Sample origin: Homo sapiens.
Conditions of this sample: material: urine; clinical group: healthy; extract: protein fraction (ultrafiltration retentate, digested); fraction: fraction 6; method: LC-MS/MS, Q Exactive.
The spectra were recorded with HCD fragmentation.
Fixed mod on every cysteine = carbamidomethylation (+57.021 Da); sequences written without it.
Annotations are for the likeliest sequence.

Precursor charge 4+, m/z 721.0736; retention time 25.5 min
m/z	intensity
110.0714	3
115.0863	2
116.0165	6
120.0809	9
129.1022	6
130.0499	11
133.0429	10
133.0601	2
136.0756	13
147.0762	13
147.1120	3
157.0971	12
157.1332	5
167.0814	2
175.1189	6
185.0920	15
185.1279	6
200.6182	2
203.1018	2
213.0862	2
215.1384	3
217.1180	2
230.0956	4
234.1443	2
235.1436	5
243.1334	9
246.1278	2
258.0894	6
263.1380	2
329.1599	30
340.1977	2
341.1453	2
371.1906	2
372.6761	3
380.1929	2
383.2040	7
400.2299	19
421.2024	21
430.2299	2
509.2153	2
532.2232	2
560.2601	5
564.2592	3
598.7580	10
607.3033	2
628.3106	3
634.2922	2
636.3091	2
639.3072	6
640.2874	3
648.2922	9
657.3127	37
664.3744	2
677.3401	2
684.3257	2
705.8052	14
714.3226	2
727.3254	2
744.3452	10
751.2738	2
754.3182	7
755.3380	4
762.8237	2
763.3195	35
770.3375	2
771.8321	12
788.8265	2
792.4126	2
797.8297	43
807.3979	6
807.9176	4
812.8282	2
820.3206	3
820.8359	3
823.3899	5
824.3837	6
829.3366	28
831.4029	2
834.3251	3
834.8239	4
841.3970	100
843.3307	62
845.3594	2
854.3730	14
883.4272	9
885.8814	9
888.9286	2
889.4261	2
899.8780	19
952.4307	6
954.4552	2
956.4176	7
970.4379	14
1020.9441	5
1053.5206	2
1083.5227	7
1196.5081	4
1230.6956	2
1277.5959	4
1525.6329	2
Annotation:
- 110.0714: imm. H
- 133.0429: imm. C(cam)
- 157.0971: internal-PS-CO
- 157.1332: a2
- 167.0814: internal-PS-H2O
- 175.1189: y1
- 185.0920: internal-PS
- 185.1279: b2
- 200.6182: y3++
- 215.1384: internal-LE-CO
- 230.0956: internal-PC-CO
- 243.1334: internal-LE
- 258.0894: internal-PC
- 329.1599: y5++
- 371.1906: b4
- 372.6761: y6++
- 383.2040: y3-NH3
- 400.2299: y3
- 421.2024: y7++
- 509.2153: b13+++
- 560.2601: y4
- 598.7580: b10++
- 636.3091: b6
- 640.2874: y5-NH3
- 648.2922: b11++
- 657.3127: y5
- 705.8052: b12++
- 744.3452: y6
- 754.3182: b13-H2O++
- 763.3195: b13++
- 792.4126: b7
- 823.3899: y7-H2O
- 834.3251: b14-H2O++
- 834.8239: b14-NH3++
- 841.3970: y7
- 843.3307: b14++
- 899.8780: b15++
- 956.4176: b16++
- 970.4379: y8
- 1020.9441: b17++
- 1083.5227: y9
- 1196.5081: b10
- 1525.6329: b13
Possible peptides:
1. LAADQHRCEDVDDCILEPSPCPQR (confidence 0.99)
PTMs: only the fixed ones | Cleavages seen: 17 of 23 | Protein's organism: Homo sapiens | Precursor neutral mass: 2880.265 Da | Order taken from the database: L1-A2, A3-D4, Q5-H6, C8-D10, P22-Q23